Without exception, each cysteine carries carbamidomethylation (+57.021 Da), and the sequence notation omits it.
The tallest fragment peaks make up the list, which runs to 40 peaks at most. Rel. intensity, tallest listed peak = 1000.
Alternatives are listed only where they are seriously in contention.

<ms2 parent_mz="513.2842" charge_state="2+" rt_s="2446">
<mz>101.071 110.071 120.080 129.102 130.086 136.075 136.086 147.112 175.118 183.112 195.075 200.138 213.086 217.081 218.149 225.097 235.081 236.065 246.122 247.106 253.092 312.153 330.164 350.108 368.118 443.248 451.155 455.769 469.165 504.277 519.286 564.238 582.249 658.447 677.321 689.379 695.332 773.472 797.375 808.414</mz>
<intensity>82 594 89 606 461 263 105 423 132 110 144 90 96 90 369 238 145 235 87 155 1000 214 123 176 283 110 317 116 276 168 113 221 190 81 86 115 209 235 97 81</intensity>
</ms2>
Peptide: DHDTILIAK
Probability correct: 99%
Other candidates: none
Theoretical neutral mass: 1024.5553 Da | Explained intensity: 79% | Backbone bonds with an ion: 8 of 8 | Protein match: Protein disulfide-isomerase (pdi, A0A1S0S010) | Organism: Brugia malayi
Identified fragments:
ion	m/z
y1	147.112
y2	218.149
y6	658.447
y7	773.472
y8^2+	455.769
b2	253.092
b3	368.118
b4	469.165
b5	582.249
b6	695.332
b7	808.414
y1-18	129.102
y1-17	130.086
y2-18	200.138
b2-18	235.081
b3-18	350.108
b4-18	451.155
b5-18	564.238
b6-18	677.321
a2	225.097
precursor-18^2+	504.277
int. DT	217.081
int. DTI-18	312.153
int. DTI	330.164
int. DTIL	443.248
immonium H	110.071

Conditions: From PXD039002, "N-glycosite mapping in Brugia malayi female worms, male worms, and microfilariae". The sample was obtained from Brugia malayi. Experimental condition: material: microfilariae; time: microfilariae; treatment: PNGase F deglycosylation in 18O water; extract: total tryptic peptides (no enrichment). The protease used was trypsin. Setup: Q Exactive, HCD.